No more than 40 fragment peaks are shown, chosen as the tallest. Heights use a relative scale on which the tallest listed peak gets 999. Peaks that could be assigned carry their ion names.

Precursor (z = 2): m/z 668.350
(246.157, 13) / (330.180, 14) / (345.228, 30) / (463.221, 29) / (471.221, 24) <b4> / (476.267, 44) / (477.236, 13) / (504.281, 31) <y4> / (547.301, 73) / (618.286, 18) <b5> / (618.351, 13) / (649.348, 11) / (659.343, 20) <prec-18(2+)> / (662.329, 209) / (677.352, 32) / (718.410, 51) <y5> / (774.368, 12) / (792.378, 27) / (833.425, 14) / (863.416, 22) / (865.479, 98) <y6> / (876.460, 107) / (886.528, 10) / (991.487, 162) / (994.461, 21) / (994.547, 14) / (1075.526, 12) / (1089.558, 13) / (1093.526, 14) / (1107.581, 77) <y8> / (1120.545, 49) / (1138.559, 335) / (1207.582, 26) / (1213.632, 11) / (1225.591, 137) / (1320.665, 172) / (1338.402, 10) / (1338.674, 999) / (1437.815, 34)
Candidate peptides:
1. DLNQFK(+86.04)TDIR	about even
Neutral mass: 1334.685 Da

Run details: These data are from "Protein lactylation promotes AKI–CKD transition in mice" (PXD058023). Sample origin: Mus musculus. Conditions of this sample: material: kidney. Proteolysis: trypsin. MS/MS acquired on timsTOF Pro. Multiply charged fragments may be listed at their singly charged m/z, since the data were charge-deconvoluted.